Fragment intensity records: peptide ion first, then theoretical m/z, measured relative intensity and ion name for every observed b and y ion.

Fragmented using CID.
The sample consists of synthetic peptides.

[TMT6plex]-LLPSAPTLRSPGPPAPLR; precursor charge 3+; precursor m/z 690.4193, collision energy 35
325.703	3	y6++
343.254	27	b1
385.256	3	y3
402.740	2	y8++
446.256	1	y9++
456.338	30	b2
524.307	1	y10++
553.346	6	y5
580.849	4	y11++
589.877	22	b9++
631.372	1	y12++
633.393	14	b10++
640.423	9	b4
650.398	10	y6
679.899	7	y13++
681.919	3	b11++
707.420	5	y7
710.430	11	b12++
711.460	16	b5
715.417	4	y14++
758.933	6	y15++
804.473	26	y8
807.460	100	y16++
808.513	24	b6
843.001	32	b15++
864.002	49	y17++
891.505	20	y9
909.561	3	b7
948.069	25	b17++
1022.645	2	b8

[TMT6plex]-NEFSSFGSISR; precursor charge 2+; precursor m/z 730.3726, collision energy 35
260.148	1	y5++
262.151	5	y2
344.213	28	b1
375.235	6	y3
377.198	3	y7++
462.267	8	y4
473.256	80	b2
519.289	17	y5
558.770	6	y10++
620.324	40	b3
666.357	26	y6
707.356	41	b4
753.389	26	y7
794.388	34	b5
840.421	45	y8
941.457	22	b6
987.489	100	y9
998.478	22	b7
1085.510	36	b8
1116.532	36	y10
1198.594	23	b9
1285.626	30	b10

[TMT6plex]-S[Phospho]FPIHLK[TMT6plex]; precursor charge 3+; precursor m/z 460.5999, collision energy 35
313.713	99	y3++
370.255	5	y4++
376.276	38	y1
397.169	46	b1
418.781	37	y5++
446.220	90	b5++
489.360	100	y2
492.316	28	y6++
502.762	6	b6++
544.237	9	b2
626.419	19	y3
641.290	3	b3
739.503	1	y4
754.374	40	b4

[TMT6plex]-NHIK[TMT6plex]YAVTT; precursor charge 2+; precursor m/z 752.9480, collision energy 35
344.213	4	b1
476.311	14	b4++
481.272	6	b2
557.842	22	b5++
593.361	52	b6++
594.356	26	b3
642.895	100	b7++
693.419	51	b8++
911.540	9	y6
951.614	1	b4
1024.624	5	y7
1161.683	5	y8
1185.714	1	b6

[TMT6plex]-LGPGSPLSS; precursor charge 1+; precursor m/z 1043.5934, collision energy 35
343.254	13	b1
400.276	18	b2
403.219	16	y4
490.251	2	y5
497.328	2	b3
554.350	16	b4
641.382	100	b5
644.325	23	y7
701.346	79	y8
738.435	3	b6
851.519	64	b7
938.551	72	b8

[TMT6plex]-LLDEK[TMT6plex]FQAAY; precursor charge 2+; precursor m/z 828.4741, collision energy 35
343.254	9	b1
456.338	7	b2
529.337	5	b5++
571.365	52	b3
602.871	15	b6++
666.900	79	b7++
700.408	8	b4
702.419	100	b8++
737.937	97	b9++
956.540	9	y6
1057.666	3	b5
1085.583	37	y7
1200.610	9	y8
1204.734	3	b6
1313.694	11	y9

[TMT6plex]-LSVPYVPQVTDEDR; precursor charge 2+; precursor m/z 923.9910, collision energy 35
290.146	1	y2
343.254	8	b1
419.188	6	y3
430.286	23	b2
431.699	1	y7++
529.355	31	b3
534.215	1	y4
626.407	1	b4
635.263	2	y5
734.332	1	y6
789.471	9	b5
888.539	28	b6
959.443	32	y8
1058.511	4	y9
1113.651	2	b8
1212.719	2	b9
1221.575	3	y10
1318.627	100	y11
1417.696	7	y12
1428.794	8	b11
1504.728	15	y13
1557.836	3	b12
1672.863	9	b13